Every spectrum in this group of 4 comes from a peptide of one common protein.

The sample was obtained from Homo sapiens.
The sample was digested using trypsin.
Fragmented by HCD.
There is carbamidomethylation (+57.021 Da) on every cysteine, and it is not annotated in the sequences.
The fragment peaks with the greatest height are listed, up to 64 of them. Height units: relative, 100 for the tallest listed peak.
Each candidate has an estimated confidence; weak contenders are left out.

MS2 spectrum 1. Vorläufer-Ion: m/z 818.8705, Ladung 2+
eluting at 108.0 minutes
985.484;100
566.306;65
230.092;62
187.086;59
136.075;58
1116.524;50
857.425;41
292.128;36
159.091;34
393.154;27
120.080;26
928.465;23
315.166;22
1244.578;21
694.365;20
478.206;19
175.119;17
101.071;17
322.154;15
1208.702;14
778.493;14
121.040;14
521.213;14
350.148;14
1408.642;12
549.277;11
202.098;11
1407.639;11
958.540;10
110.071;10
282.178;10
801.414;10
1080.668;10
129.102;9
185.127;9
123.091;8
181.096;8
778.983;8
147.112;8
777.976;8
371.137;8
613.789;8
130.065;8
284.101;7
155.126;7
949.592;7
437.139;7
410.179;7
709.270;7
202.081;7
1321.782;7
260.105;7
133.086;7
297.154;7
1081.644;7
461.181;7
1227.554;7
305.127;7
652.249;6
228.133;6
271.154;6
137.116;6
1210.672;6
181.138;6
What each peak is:
imm(Q) 101.071
imm(F) 120.080
imm(Y) 136.075
imm(W) 159.091
y1 175.119
a1 202.098
b1 230.092
int QM 260.105
int YQ 292.128
b2 393.154
b3 521.213
y4-NH3 549.277
y4 566.306
b4 652.249
y5 694.365
b5 709.270
y6 857.425
y7 928.465
y8 985.484
y9 1116.524
y10-NH3 1227.554
y10 1244.578
y11 1407.639
y11 iso1 1408.642
Sequences that fit: {"[+43.0058]-WYQMGAYQPFFR": "99%"}

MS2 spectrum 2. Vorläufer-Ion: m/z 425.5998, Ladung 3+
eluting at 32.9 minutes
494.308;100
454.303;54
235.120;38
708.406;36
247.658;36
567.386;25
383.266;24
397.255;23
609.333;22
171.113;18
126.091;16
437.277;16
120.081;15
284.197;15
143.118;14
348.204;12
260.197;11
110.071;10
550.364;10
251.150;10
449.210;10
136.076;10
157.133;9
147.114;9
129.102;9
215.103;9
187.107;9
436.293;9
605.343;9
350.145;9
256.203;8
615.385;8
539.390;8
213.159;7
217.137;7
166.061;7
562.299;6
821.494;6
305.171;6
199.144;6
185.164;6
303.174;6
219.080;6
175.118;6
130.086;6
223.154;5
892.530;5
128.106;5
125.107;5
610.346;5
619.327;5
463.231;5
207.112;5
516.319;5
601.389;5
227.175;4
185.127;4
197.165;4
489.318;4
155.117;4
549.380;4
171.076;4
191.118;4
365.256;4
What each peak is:
imm(H) 110.071
y1-H2O 129.102
y1-NH3 130.086
a1 143.118
y1 147.114
int AI-CO 157.133
b1 171.113
int AI 185.127
int LV-CO 185.164
int VD-CO 187.107
int LV 213.159
int VD 215.103
int HI-CO 223.154
int PH 235.120
y4^2 247.658
int HI 251.150
a2 256.203
y2 260.197
b2 284.197
y5^2 305.171
int PHI 348.204
int DPH 350.145
b3-H2O 365.256
b3 383.266
y3 397.255
b4-H2O 436.293
b4-NH3 437.277
b4 454.303
int DPHI 463.231
y4 494.308
a5 539.390
b5-H2O 549.380
b5-NH3 550.364
b5 567.386
y5 609.333
y6 708.406
y7 821.494
y8 892.530
Sequences that fit: {"[+42.0106]-KLVAIVDPHIK": "99%"}

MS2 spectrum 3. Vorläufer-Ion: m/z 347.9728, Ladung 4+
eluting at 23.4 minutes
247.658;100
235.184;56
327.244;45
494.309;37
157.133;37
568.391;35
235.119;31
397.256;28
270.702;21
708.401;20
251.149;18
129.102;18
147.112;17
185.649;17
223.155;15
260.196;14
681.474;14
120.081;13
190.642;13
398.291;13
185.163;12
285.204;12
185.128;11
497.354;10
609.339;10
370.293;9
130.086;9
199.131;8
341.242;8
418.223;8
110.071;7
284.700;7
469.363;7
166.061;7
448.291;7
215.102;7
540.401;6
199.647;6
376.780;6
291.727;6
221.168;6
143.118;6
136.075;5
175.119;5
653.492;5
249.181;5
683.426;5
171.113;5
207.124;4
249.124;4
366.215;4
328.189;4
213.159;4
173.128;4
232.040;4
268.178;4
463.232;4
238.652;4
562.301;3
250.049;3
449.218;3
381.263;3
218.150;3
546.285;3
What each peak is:
imm(H) 110.071
y1-H2O 129.102
y1-NH3 130.086
int VA-CO 143.118
y1 147.112
int AI-CO 157.133
int VA 171.113
int AI 185.128
int LV-CO 185.163
b3-H2O^2 190.642
y3^2 199.131
b3^2 199.647
int PH-CO 207.124
int LV 213.159
int VD 215.102
int HI-CO 223.155
int PH 235.119
y4^2 247.658
b4^2 249.181
int HI 251.149
y2 260.196
b2-NH3 268.178
b5^2 284.700
b2 285.204
int IVD 328.189
b6^2 341.242
a3 370.293
b3-NH3 381.263
y3 397.256
b3 398.291
b8^2 448.291
int DPHI 463.232
a4 469.363
y4 494.309
b4 497.354
a5 540.401
b5 568.391
y5 609.339
b6 681.474
y6 708.401
Sequences that fit: {"RKLVAIVDPHIK": "99%"}

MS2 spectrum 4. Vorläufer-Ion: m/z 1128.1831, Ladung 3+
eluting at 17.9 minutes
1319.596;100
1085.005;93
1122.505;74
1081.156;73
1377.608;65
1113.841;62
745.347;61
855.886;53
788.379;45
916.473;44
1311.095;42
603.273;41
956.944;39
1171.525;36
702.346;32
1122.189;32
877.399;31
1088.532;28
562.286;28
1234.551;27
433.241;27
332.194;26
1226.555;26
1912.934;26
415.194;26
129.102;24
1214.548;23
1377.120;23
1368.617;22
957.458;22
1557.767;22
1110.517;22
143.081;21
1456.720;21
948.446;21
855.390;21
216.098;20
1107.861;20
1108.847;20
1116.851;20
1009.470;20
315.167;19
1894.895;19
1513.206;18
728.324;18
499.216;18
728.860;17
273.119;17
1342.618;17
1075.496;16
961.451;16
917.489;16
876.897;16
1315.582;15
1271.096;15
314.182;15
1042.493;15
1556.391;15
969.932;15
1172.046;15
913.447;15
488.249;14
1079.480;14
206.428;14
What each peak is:
y1-H2O 129.102
b1 143.081
int SQ 216.098
int SQG 273.119
y3-H2O 314.182
y3-NH3 315.167
y3 332.194
b4 415.194
y4 433.241
y5 562.286
b7-NH3 728.324
y13^2 728.860
b7 745.347
y7 788.379
b9 913.447
y8 916.473
y17-NH3^2 948.446
y17^2 956.944
b10 1042.493
y20^2 1085.005
y10 1088.532
precursor-H2O^3 1122.189
precursor-NH3^3 1122.505
b12 1214.548
y23-H2O^2 1226.555
y25-NH3^2 1311.095
y25^2 1319.596
y12-NH3 1342.618
y26-NH3^2 1368.617
y26^2 1377.120
y13 1456.720
y29^2 1513.206
y14 1557.767
y17-H2O 1894.895
Sequences that fit: {"[+43.0058]-VSQGSKDPAEGDGAQPEETPRDGDKPEETQGK": "99%"}

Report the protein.
Neutral alpha-glucosidase AB (GANAB, Q14697).

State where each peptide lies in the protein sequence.
VSQGSKDPAEGDGAQPEETPRDGDKPEETQGK (186-217), RKLVAIVDPHIK (461-472), KLVAIVDPHIK (462-472), WYQMGAYQPFFR (663-674).

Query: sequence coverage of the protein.
In residues: 56 of 944, or 6%.